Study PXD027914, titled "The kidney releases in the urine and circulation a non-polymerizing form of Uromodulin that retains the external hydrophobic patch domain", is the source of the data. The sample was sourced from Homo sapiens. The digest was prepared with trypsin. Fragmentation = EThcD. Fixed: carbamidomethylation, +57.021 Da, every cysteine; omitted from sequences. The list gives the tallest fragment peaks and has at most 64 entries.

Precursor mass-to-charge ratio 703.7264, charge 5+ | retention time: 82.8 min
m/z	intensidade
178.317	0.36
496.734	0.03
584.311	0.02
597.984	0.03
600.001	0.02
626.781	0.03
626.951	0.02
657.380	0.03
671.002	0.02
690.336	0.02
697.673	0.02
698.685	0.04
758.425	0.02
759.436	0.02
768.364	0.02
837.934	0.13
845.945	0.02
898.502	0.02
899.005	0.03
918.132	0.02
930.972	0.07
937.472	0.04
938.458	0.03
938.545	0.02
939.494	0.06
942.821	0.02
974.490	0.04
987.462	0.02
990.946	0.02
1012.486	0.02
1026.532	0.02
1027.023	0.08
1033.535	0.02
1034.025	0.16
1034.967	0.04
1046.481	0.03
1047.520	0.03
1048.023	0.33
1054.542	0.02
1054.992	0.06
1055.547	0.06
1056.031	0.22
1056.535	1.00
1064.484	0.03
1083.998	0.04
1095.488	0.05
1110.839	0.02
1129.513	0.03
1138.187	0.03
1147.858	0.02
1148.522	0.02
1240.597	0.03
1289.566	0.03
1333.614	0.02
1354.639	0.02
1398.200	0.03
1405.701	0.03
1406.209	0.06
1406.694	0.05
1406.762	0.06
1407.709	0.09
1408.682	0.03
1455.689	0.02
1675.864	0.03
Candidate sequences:
1) SAVQGPPERDLCGCYSVSSVLPGCAEPWNHGK, probability 60%
Fragment matches: c11²⁺ (584.311) | y11²⁺ (626.781) | z14²⁺ (768.364) | y8 (938.458) | c9 (939.494) | c18²⁺ (990.946) | c10 (1054.542) | c20²⁺ (1083.998)